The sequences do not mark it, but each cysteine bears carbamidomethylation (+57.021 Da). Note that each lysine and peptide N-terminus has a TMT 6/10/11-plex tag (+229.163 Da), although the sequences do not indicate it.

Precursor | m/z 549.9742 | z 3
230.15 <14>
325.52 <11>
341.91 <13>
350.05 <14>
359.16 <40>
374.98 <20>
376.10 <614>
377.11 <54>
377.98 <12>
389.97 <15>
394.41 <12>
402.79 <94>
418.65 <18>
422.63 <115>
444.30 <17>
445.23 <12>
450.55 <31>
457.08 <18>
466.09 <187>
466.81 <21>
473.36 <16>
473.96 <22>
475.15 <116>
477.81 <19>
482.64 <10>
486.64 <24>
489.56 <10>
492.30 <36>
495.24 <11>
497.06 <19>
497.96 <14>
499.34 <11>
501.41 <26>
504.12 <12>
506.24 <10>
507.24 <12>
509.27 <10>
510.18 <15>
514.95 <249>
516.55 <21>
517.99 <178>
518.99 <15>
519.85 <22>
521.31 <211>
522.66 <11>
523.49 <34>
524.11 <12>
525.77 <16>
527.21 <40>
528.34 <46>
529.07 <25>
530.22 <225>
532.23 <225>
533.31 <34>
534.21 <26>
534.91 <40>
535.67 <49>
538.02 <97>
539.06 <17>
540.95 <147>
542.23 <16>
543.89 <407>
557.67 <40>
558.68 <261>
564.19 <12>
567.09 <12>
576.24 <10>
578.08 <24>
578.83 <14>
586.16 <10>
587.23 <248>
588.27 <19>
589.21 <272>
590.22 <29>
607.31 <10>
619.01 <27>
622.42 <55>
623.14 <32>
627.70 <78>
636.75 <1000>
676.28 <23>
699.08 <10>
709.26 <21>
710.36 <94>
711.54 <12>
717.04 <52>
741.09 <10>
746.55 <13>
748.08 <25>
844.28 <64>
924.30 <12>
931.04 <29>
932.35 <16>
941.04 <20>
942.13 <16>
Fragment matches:
y1 +K 376.10
y2 +V 475.15
y3 +G 532.23
y4 +G 589.21
y6²⁺ +SQ 402.79
y8²⁺ +PA 486.64
b5 676.28
b7 +PA 844.28
b7²⁺ 422.63
b8²⁺ +S 466.09
b9²⁺ +Q 530.22
b11²⁺ +GG 587.23
b12²⁺ +V 636.75
b9-H2O²⁺ 521.31
b12-H2O²⁺ 627.70
y10²⁺ or b10²⁺ 558.68
precursor-H2O³⁺ 543.89
y1+i 377.11
y3+i 533.31
y4+i 590.22
Leading candidate: QSSSGPASQGGVK
Match confidence: 99%
Not ruled out: n/a
Modified residues: only the fixed ones; Theoretical neutral mass: 1646.8993 Da; Precursor error: +0.9 ppm; Bond coverage: 7 of 12; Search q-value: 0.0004; Protein's organism: Mus musculus; Order taken from the database: Q1-G5, P6-A7

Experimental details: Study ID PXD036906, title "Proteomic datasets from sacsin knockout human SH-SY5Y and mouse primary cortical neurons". Sample: Mus musculus. Digestion protease: trypsin. Fragmentation technique: CID. Expect fragment mass errors of up to 0.5 m/z.